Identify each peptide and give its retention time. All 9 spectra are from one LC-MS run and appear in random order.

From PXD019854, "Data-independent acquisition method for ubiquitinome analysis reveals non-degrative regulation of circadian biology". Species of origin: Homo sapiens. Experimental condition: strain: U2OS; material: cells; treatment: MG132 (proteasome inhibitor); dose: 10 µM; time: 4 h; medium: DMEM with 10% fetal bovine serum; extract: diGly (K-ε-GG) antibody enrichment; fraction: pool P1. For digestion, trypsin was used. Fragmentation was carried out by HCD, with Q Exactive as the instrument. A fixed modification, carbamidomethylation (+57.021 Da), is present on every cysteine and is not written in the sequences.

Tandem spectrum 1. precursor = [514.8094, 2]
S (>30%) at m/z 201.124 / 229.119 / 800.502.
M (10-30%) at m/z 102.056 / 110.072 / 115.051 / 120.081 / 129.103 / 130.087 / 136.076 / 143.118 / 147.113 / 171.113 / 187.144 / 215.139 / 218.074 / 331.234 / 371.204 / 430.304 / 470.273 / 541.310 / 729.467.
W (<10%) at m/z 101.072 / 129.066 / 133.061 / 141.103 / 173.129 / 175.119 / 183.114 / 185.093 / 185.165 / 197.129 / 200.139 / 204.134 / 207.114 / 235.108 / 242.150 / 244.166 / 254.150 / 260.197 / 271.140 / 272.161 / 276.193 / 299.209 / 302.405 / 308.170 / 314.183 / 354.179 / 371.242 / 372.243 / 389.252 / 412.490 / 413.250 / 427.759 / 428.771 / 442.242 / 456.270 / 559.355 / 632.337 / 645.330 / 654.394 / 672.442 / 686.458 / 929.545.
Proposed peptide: VEAGK[+114.0429]VAIK
Confidence: 99%
Peak identities:
| m/z | ion |
|---|---|
| 147.113 | y1 +K |
| 260.197 | y2 +I |
| 331.234 | y3 +A |
| 430.304 | y4 +V |
| 672.442 | y5 +K[+114.0429] |
| 729.467 | y6 +G |
| 800.502 | y7 +A |
| 929.545 | y8 +E |
| 229.119 | b2 +VE |
| 129.103 | y1-H2O |
| 130.087 | y1-NH3 |
| 456.270 | y8-H2O^2+ |
| 201.124 | a2 |
| 272.161 | a3 |
| 101.072 | AG-CO internal |
| 129.066 | AG internal |
| 143.118 | VA-CO internal |
| 171.113 | VA internal |
| 371.204 | AGK[+114.0429] internal |
| 413.250 | K[+114.0429]VA internal |
| 470.273 | AGK[+114.0429]V internal |
| 102.056 | immonium E |
Recorded at 23.4 min

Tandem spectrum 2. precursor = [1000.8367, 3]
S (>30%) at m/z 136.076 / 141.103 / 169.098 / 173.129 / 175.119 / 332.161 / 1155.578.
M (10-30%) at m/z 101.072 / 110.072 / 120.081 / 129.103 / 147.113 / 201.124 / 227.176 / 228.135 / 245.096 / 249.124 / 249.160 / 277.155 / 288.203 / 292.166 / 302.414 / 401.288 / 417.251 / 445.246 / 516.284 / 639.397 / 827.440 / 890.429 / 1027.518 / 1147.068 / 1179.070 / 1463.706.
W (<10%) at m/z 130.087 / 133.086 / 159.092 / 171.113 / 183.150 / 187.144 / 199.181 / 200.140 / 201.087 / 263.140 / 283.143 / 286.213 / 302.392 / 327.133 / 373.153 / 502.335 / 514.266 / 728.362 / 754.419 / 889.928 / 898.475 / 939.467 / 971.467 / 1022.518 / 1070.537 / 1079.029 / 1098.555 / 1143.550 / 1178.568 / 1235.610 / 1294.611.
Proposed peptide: SIPAYLAETLYYAM[+15.9949]K[+114.0429]GAGTDDHTLIR
Confidence: 99%
Peak identities:
| m/z | ion |
|---|---|
| 175.119 | y1 +R |
| 288.203 | y2 +I |
| 401.288 | y3 +L |
| 502.335 | y4 +T |
| 639.397 | y5 +H |
| 754.419 | y6 +D |
| 1027.518 | y9 +GTD |
| 514.266 | y9^2+ |
| 1098.555 | y10 +A |
| 1155.578 | y11 +G |
| 889.928 | y15^2+ |
| 971.467 | y16^2+ +Y |
| 1178.568 | y20^2+ |
| 201.124 | b2 +SI |
| 939.467 | y16-CH4SO^2+ |
| 173.129 | a2 |
| 141.103 | PA-CO internal |
| 169.098 | PA internal |
| 199.181 | LI-CO internal |
| 201.087 | AE internal |
| 227.176 | LI internal |
| 249.160 | YL-CO internal |
| 277.155 | YL internal |
| 327.133 | YY internal |
| 332.161 | PAY internal |
| 445.246 | IPAY internal |
| 516.284 | PAYLA internal |
| 110.072 | immonium H |
| 136.076 | immonium Y |
| 890.429 | y15^2+ M+1 |
| 1179.070 | y20^2+ M+1 |
Recorded at 88.6 min

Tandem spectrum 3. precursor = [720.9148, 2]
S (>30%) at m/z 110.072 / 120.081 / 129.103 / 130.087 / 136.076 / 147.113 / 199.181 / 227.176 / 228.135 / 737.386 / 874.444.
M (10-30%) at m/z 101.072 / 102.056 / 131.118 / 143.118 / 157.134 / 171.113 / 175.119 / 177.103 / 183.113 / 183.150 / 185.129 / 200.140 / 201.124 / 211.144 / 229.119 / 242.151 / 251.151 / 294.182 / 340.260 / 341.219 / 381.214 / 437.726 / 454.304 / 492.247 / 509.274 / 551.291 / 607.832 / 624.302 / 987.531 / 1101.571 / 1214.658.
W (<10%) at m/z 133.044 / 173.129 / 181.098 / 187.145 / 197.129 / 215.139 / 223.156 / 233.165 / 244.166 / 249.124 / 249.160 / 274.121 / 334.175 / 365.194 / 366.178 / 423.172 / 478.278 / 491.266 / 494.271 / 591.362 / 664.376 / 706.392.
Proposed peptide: LLLNLHLDQSFK
Confidence: 99%
Peak identities:
| m/z | ion |
|---|---|
| 147.113 | y1 +K |
| 294.182 | y2 +F |
| 381.214 | y3 +S |
| 509.274 | y4 +Q |
| 624.302 | y5 +D |
| 737.386 | y6 +L |
| 874.444 | y7 +H |
| 437.726 | y7^2+ |
| 987.531 | y8 +L |
| 494.271 | y8^2+ |
| 1101.571 | y9 +N |
| 551.291 | y9^2+ |
| 1214.658 | y10 +L |
| 607.832 | y10^2+ |
| 664.376 | y11^2+ +L |
| 227.176 | b2 +LL |
| 340.260 | b3 +L |
| 454.304 | b4 +N |
| 129.103 | y1-H2O |
| 130.087 | y1-NH3 |
| 491.266 | y4-H2O |
| 492.247 | y4-NH3 |
| 199.181 | a2 |
| 200.140 | LN-CO internal |
| 201.124 | LD-CO internal |
| 223.156 | LH-CO internal |
| 228.135 | LN internal |
| 229.119 | LD internal |
| 251.151 | LH internal |
| 341.219 | LLN internal |
| 365.194 | NLH internal |
| 366.178 | HLD internal |
| 478.278 | LNLH internal |
| 101.072 | immonium Q |
| 110.072 | immonium H |
| 120.081 | immonium F |
Recorded at 78.7 min

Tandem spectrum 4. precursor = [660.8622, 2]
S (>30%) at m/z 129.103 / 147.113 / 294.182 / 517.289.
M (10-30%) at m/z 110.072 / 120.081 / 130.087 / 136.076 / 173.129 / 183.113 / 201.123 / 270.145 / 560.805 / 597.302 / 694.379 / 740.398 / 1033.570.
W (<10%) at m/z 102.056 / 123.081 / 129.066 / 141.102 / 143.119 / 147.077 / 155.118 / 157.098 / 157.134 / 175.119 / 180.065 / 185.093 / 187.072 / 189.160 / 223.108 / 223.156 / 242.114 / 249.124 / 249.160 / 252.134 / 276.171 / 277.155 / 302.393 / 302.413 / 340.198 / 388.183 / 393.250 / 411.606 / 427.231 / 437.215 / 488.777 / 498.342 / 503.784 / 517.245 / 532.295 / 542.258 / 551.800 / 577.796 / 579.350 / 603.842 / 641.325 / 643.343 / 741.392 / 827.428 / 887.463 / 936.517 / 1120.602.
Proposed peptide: LSSPK[+114.0429]DSVVFK
Confidence: 99%
Peak identities:
| m/z | ion |
|---|---|
| 147.113 | y1 +K |
| 294.182 | y2 +F |
| 393.250 | y3 +V |
| 579.350 | y5 +SV |
| 694.379 | y6 +D |
| 936.517 | y7 +K[+114.0429] |
| 1033.570 | y8 +P |
| 517.289 | y8^2+ |
| 1120.602 | y9 +S |
| 560.805 | y9^2+ |
| 201.123 | b2 +LS |
| 129.103 | y1-H2O |
| 130.087 | y1-NH3 |
| 276.171 | y2-H2O |
| 277.155 | y2-NH3 |
| 551.800 | y9-H2O^2+ |
| 183.113 | b2-H2O |
| 270.145 | b3-H2O |
| 173.129 | a2 |
| 157.098 | SP-CO internal |
| 185.093 | SP internal |
| 340.198 | PK[+114.0429] internal |
| 427.231 | SPK[+114.0429] internal |
| 542.258 | SPK[+114.0429]D internal |
| 641.325 | PK[+114.0429]DSV internal |
| 740.398 | PK[+114.0429]DSVV internal |
| 120.081 | immonium F |
Recorded at 45.6 min

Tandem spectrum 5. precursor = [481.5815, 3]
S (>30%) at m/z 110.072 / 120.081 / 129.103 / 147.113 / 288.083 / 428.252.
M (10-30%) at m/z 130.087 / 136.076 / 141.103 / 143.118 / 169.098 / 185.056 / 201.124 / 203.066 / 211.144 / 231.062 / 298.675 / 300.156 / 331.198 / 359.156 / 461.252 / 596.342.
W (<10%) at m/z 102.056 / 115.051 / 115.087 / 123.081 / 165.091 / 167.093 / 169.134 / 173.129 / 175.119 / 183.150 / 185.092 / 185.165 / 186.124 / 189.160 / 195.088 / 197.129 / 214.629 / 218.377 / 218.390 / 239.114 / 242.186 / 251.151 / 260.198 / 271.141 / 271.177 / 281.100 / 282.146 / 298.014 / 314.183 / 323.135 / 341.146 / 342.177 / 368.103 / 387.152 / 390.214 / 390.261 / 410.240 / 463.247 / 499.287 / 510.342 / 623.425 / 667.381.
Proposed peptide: DDGVFK[+114.0429]APAPPSK
Confidence: 99%
Peak identities:
| m/z | ion |
|---|---|
| 147.113 | y1 +K |
| 331.198 | y3 +PS |
| 428.252 | y4 +P |
| 214.629 | y4^2+ |
| 499.287 | y5 +A |
| 596.342 | y6 +P |
| 298.675 | y6^2+ |
| 667.381 | y7 +A |
| 231.062 | b2 +DD |
| 288.083 | b3 +G |
| 387.152 | b4 +V |
| 129.103 | y1-H2O |
| 130.087 | y1-NH3 |
| 410.240 | y4-H2O |
| 203.066 | a2 |
| 359.156 | a4 |
| 141.103 | AP-CO internal |
| 169.098 | AP internal |
| 185.092 | PS internal |
| 282.146 | PPS internal |
| 314.183 | K[+114.0429]A internal |
| 390.214 | FK[+114.0429] internal |
| 461.252 | FK[+114.0429]A internal |
| 120.081 | immonium F |
Recorded at 45.9 min

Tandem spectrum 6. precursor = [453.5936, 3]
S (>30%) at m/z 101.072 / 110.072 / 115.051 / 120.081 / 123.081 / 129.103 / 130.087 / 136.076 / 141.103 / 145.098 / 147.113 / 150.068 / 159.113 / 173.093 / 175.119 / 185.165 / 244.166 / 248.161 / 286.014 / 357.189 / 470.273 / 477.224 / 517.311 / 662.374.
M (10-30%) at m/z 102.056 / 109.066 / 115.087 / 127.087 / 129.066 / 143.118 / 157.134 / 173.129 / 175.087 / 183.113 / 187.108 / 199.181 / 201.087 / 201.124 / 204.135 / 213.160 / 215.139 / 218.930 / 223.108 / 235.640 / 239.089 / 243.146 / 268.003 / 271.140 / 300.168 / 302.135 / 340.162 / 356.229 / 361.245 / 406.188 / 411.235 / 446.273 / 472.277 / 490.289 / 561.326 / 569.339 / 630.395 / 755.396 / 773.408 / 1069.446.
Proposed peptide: NK[+114.0429]LVQTAELTK
Confidence: 99%
Peak identities:
| m/z | ion |
|---|---|
| 147.113 | y1 +K |
| 248.161 | y2 +T |
| 361.245 | y3 +L |
| 490.289 | y4 +E |
| 561.326 | y5 +A |
| 662.374 | y6 +T |
| 357.189 | b2 +NK[+114.0429] |
| 470.273 | b3 +L |
| 235.640 | b3^2+ |
| 569.339 | b4 +V |
| 129.103 | y1-H2O |
| 130.087 | y1-NH3 |
| 472.277 | y4-H2O |
| 773.408 | y7-NH3 |
| 340.162 | b2-NH3 |
| 302.135 | TAE internal |
| 101.072 | immonium Q |
| 102.056 | immonium E |
Recorded at 38.2 min

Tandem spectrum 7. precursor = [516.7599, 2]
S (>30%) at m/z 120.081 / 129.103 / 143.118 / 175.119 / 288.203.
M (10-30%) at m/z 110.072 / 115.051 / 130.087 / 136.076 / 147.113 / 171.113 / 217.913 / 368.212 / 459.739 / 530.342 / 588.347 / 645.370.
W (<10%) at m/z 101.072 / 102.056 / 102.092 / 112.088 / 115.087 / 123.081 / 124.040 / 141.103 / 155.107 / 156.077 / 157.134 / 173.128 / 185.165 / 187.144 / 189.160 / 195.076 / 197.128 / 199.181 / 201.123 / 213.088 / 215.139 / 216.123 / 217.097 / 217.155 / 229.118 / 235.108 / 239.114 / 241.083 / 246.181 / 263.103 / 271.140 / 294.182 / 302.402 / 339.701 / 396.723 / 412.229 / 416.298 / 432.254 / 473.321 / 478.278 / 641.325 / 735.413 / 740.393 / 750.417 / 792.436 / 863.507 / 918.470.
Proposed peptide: [-17.0265]-QEFDK[+114.0429]LR
Confidence: 99%
Peak identities:
| m/z | ion |
|---|---|
| 175.119 | y1 +R |
| 288.203 | y2 +L |
| 530.342 | y3 +K[+114.0429] |
| 645.370 | y4 +D |
| 792.436 | y5 +F |
| 396.723 | y5^2+ |
| 241.083 | b2 +[-17.0265]-QE |
| 213.088 | a2 |
| 101.072 | immonium Q |
| 102.056 | immonium E |
| 112.088 | immonium R-NH3 |
| 120.081 | immonium F |
Recorded at 45.9 min

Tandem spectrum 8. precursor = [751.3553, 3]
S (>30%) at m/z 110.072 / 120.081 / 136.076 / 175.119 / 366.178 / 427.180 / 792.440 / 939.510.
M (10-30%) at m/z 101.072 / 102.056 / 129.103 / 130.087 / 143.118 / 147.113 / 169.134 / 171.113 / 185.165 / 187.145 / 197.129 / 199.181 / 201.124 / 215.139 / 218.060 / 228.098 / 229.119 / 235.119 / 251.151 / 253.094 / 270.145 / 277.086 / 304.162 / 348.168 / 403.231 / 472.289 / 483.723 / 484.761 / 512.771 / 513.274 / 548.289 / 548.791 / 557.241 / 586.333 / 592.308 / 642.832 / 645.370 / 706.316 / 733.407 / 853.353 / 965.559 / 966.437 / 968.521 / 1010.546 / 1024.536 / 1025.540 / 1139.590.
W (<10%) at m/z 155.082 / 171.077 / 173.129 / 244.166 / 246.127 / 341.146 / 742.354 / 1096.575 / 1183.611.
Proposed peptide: DLHPDQM[+15.9949]LM[+15.9949]EAFFK[+114.0429]VER
Confidence: 99%
Peak identities:
| m/z | ion |
|---|---|
| 175.119 | y1 +R |
| 304.162 | y2 +E |
| 403.231 | y3 +V |
| 645.370 | y4 +K[+114.0429] |
| 792.440 | y5 +F |
| 939.510 | y6 +F |
| 1010.546 | y7 +A |
| 1139.590 | y8 +E |
| 229.119 | b2 +DL |
| 366.178 | b3 +H |
| 706.316 | b6 +PDQ |
| 853.353 | b7 +M[+15.9949] |
| 427.180 | b7^2+ |
| 966.437 | b8 +L |
| 483.723 | b8^2+ |
| 557.241 | b9^2+ +M[+15.9949] |
| 348.168 | b3-H2O |
| 201.124 | a2 |
| 235.119 | HP internal |
| 251.151 | LH internal |
| 277.086 | M[+15.9949]E internal |
| 341.146 | PDQ internal |
| 101.072 | immonium Q |
| 102.056 | immonium E |
| 110.072 | immonium H |
| 120.081 | immonium F |
Recorded at 75.8 min

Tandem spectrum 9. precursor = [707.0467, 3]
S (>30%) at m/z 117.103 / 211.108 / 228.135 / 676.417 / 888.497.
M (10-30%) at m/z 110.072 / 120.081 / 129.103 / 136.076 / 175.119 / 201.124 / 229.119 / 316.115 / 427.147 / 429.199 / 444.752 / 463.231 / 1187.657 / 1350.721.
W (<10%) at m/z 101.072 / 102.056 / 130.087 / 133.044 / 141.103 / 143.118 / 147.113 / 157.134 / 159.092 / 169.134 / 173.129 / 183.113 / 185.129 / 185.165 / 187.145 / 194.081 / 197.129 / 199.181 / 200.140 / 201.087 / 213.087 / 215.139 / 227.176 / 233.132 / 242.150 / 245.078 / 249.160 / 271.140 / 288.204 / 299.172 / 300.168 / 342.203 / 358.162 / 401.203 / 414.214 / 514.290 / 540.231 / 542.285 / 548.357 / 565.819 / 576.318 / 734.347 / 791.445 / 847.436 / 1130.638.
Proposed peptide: VQAEDLLYGK[+114.0429]PDGAFLIR
Confidence: 99%
Peak identities:
| m/z | ion |
|---|---|
| 175.119 | y1 +R |
| 288.204 | y2 +I |
| 548.357 | y4 +FL |
| 676.417 | y6 +GA |
| 791.445 | y7 +D |
| 888.497 | y8 +P |
| 444.752 | y8^2+ |
| 1130.638 | y9 +K[+114.0429] |
| 565.819 | y9^2+ |
| 1187.657 | y10 +G |
| 1350.721 | y11 +Y |
| 228.135 | b2 +VQ |
| 299.172 | b3 +A |
| 211.108 | b2-NH3 |
| 200.140 | a2 |
| 199.181 | LL-CO internal |
| 201.087 | AE internal |
| 201.124 | DL-CO internal |
| 213.087 | PD internal |
| 227.176 | LL internal |
| 229.119 | DL internal |
| 245.078 | ED internal |
| 300.168 | GK[+114.0429] internal |
| 316.115 | AED internal |
| 342.203 | DLL internal |
| 358.162 | EDL internal |
| 429.199 | AEDL internal |
| 463.231 | YGK[+114.0429] internal |
| 576.318 | LYGK[+114.0429] internal |
| 101.072 | immonium Q |
| 102.056 | immonium E |
| 120.081 | immonium F |
| 136.076 | immonium Y |
Recorded at 79.2 min